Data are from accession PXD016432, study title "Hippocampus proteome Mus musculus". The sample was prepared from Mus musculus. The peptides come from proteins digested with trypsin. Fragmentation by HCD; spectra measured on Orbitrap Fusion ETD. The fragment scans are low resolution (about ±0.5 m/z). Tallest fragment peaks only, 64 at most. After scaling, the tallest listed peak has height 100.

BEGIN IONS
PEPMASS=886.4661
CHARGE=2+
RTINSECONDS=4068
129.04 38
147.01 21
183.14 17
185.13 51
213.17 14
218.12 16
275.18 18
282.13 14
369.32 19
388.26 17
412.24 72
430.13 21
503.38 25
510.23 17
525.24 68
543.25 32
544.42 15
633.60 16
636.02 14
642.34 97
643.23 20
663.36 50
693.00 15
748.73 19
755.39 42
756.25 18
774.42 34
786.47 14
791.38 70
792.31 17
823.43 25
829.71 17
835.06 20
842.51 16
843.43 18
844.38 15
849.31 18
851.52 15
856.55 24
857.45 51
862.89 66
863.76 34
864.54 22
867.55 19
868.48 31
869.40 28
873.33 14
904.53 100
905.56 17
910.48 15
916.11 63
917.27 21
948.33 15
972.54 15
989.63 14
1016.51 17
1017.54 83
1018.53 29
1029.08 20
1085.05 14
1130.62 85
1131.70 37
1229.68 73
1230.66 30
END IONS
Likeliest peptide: [+43.0058]-SDPSIVLLLQC[+57.0215]DIQK [long shot, 35%]
Observed mass: 1770.918 Da
Peak assignments: y(1)-H2O at 129.04, y(1) at 147.01, a(2) at 218.12, y(2) at 275.18, y(3) at 388.26, b(4)-H2O at 412.24, b(4) at 430.13, y(4) at 503.38, b(5)-H2O at 525.24, b(5) at 543.25, b(5) isotope at 544.42, b(6) at 642.34, b(6) isotope at 643.23, y(5) at 663.36, b(7) at 755.39, b(7) isotope at 756.25, y(6) at 791.38, y(6) isotope at 792.31, b(8) at 868.48, y(7) at 904.53, y(7) isotope at 905.56, y(8) at 1017.54, y(8) isotope at 1018.53, y(9) at 1130.62, y(9) isotope at 1131.70, y(10) at 1229.68, y(10) isotope at 1230.66